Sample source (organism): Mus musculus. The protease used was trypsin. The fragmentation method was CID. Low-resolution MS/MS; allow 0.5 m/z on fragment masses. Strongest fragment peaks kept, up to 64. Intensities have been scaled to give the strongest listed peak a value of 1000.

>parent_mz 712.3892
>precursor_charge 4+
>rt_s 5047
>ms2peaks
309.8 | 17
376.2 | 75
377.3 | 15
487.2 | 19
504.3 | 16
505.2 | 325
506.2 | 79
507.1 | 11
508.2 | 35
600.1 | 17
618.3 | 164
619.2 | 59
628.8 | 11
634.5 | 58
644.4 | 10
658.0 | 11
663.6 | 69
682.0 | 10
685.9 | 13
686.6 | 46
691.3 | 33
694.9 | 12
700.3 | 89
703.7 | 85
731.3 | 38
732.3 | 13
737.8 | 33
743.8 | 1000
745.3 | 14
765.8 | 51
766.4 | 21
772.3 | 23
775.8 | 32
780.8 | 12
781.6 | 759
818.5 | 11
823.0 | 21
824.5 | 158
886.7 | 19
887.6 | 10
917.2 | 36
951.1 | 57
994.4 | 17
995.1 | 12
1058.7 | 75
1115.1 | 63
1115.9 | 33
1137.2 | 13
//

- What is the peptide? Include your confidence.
  #1 (+229.16)-QLDDK(+229.16)DDEINQQSQLIEK(+229.16) 99%

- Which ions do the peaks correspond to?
  376.2 y1 | 505.2 y2 | 618.3 y3 | 731.3 y4 | 765.8 b9^2 | 823.0 b10^2 | 951.1 b12^2 | 1115.1 b15^2 | 824.5 y17-H2O^3 | 700.3 b8-H2O^2 | 377.3 y1 13C | 506.2 y2 13C | 619.2 y3 13C | 732.3 y4 13C

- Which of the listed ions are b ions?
  b9, b10, b12 and b15.

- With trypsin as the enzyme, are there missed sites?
  1 found, after K5.